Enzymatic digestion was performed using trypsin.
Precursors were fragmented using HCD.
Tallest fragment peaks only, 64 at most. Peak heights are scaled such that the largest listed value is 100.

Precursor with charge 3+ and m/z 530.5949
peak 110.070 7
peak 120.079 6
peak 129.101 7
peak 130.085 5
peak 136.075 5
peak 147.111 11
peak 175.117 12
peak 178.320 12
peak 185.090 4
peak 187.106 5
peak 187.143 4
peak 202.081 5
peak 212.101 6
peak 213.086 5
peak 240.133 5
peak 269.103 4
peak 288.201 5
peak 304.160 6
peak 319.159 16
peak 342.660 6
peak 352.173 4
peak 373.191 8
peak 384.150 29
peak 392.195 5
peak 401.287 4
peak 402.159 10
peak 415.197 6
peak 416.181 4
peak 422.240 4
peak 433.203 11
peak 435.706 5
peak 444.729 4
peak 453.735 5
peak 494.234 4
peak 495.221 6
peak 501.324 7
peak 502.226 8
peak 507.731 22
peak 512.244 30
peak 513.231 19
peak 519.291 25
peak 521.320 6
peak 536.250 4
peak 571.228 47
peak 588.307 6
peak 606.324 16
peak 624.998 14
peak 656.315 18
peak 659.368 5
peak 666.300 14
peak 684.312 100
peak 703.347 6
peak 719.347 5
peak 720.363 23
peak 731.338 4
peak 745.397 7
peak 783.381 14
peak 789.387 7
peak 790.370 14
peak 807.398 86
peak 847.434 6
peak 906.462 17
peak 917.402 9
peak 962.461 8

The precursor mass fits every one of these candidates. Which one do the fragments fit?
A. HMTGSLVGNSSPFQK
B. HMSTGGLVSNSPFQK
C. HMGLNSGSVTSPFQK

Candidate B: HMSTGGLVSNSPFQK.

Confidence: 99%
Matched peaks:
* 110.070 = H immonium
* 120.079 = F immonium
* 129.101 = y1-H2O
* 130.085 = y1-NH3
* 147.111 = y1
* 185.090 = internal-SP
* 187.106 = internal-VS
* 202.081 = internal-SN
* 269.103 = b2
* 342.660 = b7²⁺
* 352.173 = y6-NH3²⁺
* 392.195 = b8²⁺
* 422.240 = y3
* 435.706 = b9²⁺
* 444.729 = y8-H2O²⁺
* 453.735 = y8²⁺
* 519.291 = y4
* 536.250 = b11²⁺
* 571.228 = b6
* 588.307 = y5-H2O
* 606.324 = y5
* 656.315 = a7
* 666.300 = b7-H2O
* 684.312 = b7
* 703.347 = y6-NH3
* 720.363 = y6
* 783.381 = b8
* 789.387 = y7-H2O
* 790.370 = y7-NH3
* 807.398 = y7
* 906.462 = y8